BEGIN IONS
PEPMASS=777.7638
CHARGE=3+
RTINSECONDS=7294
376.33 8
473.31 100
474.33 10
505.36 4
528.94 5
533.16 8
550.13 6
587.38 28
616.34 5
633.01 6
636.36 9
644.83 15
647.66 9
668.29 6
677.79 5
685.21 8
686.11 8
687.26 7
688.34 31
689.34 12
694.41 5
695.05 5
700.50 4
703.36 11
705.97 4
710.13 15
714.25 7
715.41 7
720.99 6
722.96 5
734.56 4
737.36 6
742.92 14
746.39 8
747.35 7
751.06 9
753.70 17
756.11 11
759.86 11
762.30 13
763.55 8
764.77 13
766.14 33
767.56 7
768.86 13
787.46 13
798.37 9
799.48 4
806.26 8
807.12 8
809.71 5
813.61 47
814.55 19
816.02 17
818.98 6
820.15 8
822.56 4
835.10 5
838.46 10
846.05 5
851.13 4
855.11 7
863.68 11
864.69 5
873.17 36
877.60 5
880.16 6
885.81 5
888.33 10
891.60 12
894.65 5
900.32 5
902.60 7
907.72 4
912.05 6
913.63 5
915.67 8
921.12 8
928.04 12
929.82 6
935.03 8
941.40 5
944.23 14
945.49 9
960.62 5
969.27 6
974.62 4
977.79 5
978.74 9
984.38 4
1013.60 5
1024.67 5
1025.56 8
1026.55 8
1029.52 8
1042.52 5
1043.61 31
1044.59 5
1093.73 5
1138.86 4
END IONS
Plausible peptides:
- FTANVGIQIVGDDLTVTNPK[+229.1629] (near certain)
PTMs: a TMT 6/10/11-plex tag on K20
Theoretical neutral mass: 2330.2685 Da
Error: +0.5 ppm
Backbone bonds with an ion: 10 of 19
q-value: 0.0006
Protein match: Gamma-enolase (ENO2, P09104)
Protein positions: 307-326
Protein's organism: Homo sapiens
Observed mass: 2330.270 Da
Stretches of unproven order: F1-V5, G6-I7, G11-T15
Peak annotations: y1 at 376.33, y2 at 473.31, y3 at 587.38, y4 at 688.34, y5 at 787.46, y10^2 at 644.83, y11^2 at 694.41, y12^2 at 751.06, b5 at 533.16, b7 at 703.36, b10 at 1043.61, b17^2 at 873.17, b19^2 at 978.74, b10-NH3 at 1026.55, b16-H2O^2 at 813.61, b18-H2O^2 at 921.12, y2 iso1 at 474.33, y4 iso1 at 689.34, b10 iso1 at 1044.59

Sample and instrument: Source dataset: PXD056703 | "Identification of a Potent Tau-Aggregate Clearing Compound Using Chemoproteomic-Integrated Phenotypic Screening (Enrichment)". Species sampled: Homo sapiens. Sample details: strain: SH-SY5Y; material: cell lysate; extract: streptavidin enrichment of probe-labelled proteins. Digest: trypsin. Instrument: Orbitrap Fusion Lumos (fragmentation by CID). The fragment scans are low resolution (about ±0.5 m/z).